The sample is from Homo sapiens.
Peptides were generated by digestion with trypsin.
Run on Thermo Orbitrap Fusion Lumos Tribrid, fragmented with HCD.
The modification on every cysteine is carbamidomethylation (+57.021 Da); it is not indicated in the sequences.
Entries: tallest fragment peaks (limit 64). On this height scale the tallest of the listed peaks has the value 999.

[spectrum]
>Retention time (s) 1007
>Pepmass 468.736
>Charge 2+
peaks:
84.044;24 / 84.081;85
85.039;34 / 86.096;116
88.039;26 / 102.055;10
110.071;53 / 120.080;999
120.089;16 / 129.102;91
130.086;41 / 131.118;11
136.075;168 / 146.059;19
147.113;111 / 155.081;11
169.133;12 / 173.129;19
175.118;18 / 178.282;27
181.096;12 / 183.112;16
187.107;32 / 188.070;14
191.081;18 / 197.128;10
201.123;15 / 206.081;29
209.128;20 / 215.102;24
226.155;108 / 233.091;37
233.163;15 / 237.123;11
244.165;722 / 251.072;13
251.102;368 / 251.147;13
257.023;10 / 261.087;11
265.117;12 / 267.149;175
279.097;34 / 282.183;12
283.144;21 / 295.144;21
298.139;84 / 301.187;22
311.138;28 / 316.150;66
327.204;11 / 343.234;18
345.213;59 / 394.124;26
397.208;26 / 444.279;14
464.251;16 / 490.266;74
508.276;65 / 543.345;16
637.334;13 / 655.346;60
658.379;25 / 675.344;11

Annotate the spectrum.
147.113 -> y(1), 244.165 -> y(2), 343.234 -> y(3), 444.279 -> y(4), 543.345 -> y(5), 658.379 -> y(6), 279.097 -> b(2), 394.124 -> b(3), 129.102 -> y(1)-H2O, 130.086 -> y(1)-NH3, 226.155 -> y(2)-H2O, 261.087 -> b(2)-H2O, 88.039 -> a(1), 251.102 -> a(2), 298.139 -> internal-DVT-H2O, 316.150 -> internal-DVT, 84.081 -> imm(K-NH3), 136.075 -> imm(Y)

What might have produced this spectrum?
#1 DYDVTVPK [0.99]

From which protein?
Neuroblast differentiation-associated protein AHNAK (AHNAK, Q09666), residues 1468 to 1475.

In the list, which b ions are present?
b2 and b3.